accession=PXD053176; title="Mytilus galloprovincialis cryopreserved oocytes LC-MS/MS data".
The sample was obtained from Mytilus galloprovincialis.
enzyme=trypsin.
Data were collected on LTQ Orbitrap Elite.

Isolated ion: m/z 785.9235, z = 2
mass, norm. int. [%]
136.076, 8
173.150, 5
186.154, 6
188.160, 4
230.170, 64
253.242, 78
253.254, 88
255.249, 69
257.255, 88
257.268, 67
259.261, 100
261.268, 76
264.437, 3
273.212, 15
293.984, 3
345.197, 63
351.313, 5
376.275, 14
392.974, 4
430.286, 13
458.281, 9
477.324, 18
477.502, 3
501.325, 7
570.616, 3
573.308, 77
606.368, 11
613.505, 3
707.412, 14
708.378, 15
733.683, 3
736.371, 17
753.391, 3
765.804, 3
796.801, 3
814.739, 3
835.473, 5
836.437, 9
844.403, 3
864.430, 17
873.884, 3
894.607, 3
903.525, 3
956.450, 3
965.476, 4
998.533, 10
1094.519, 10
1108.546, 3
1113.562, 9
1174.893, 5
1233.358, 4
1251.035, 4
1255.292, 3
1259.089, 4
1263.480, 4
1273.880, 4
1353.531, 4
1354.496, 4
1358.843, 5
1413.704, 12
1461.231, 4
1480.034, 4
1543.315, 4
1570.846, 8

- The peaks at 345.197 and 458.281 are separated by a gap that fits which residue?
  The residue matching the gap of 113.084 is leucine or isoleucine (L/I), residue mass 113.084.

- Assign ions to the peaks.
  imm(Y) (136.076); intact tag (230.170); b(1) (345.197); y(1) (376.275); a(2) (430.286); b(2) (458.281); y(2) (477.324); b(3) (573.308); y(3) (606.368); y(4) (707.412); a(4) (708.378); b(4) (736.371); y(5) (835.473); a(5) (836.437); b(5) (864.430); b(6) (965.476); y(6) (998.533); b(7) (1094.519); y(7) (1113.562)

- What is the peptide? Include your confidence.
  [+229.1629]-DIDYQTETK[+229.1629], probability 0.99